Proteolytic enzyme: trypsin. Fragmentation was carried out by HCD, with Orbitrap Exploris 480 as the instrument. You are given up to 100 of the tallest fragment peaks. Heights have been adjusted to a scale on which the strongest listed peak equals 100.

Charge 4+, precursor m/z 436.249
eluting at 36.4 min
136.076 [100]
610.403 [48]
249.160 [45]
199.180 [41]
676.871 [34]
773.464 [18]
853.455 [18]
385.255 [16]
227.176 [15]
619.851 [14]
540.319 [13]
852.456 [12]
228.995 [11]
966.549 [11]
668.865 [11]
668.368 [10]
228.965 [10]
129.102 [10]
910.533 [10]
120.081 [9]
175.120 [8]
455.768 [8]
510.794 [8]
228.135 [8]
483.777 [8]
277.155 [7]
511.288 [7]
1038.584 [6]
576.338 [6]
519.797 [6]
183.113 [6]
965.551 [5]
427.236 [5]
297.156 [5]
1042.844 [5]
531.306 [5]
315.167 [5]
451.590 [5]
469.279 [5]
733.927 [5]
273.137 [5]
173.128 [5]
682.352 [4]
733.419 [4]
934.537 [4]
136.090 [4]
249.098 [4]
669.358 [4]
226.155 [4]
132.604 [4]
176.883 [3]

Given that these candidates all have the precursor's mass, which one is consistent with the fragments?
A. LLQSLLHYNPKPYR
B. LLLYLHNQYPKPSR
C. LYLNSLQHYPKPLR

C. b and y ions matched to peaks: 2 for A, 2 for B and 14 for C.

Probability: 0.99
Ions assigned:
m/z 136.076: imm Y
m/z 136.090: y2-NH3^2
m/z 175.120: y1
m/z 226.155: int PK
m/z 228.135: int LN
m/z 249.160: a2
m/z 277.155: b2
m/z 297.156: int LNS-H2O
m/z 315.167: int LNS
m/z 385.255: y3
m/z 451.590: y11^3
m/z 455.768: y7^2
m/z 511.288: y8-NH3^2
m/z 519.797: y8^2
m/z 576.338: y9^2
m/z 610.403: y5
m/z 619.851: y10^2
m/z 668.368: y11-NH3^2
m/z 668.865: y11-NH3^2 iso1
m/z 676.871: y11^2
m/z 733.419: y12^2
m/z 773.464: y6
m/z 910.533: y7
m/z 1038.584: y8